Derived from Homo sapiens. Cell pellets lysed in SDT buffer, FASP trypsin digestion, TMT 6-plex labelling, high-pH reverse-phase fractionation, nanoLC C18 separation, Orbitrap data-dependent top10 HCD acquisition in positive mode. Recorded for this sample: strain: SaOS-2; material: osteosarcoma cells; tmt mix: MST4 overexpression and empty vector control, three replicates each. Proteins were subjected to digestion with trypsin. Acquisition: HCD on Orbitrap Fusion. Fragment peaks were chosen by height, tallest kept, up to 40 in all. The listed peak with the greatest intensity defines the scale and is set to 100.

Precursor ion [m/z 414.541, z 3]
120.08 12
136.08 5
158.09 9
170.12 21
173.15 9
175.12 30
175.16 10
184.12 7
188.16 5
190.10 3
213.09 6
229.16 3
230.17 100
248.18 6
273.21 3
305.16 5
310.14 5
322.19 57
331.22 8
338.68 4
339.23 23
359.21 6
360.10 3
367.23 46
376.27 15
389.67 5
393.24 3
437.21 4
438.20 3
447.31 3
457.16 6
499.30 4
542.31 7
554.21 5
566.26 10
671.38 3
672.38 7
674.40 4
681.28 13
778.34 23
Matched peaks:
175.12  y_1
322.19  y_2
437.21  y_3
566.26  y_4
681.28  y_5
778.34  y_6
389.67  y_6++
438.20  y_7++
367.23  b_1
184.12  b_1++
338.68  b_4++
158.09  y_1-NH3
305.16  y_2-NH3
339.23  a_1
213.09  internal PD
310.14  internal PPD
360.10  internal DED
457.16  internal PDED
554.21  internal PPDED
120.08  F immonium
230.17  cleaved tag
Candidate peptides:
1. (tmt)-HPPDEDFR | 99%
PTMs: a TMT 6/10/11-plex tag on the N-terminus | Explained intensity: 75% | Bond coverage: 7 of 7 | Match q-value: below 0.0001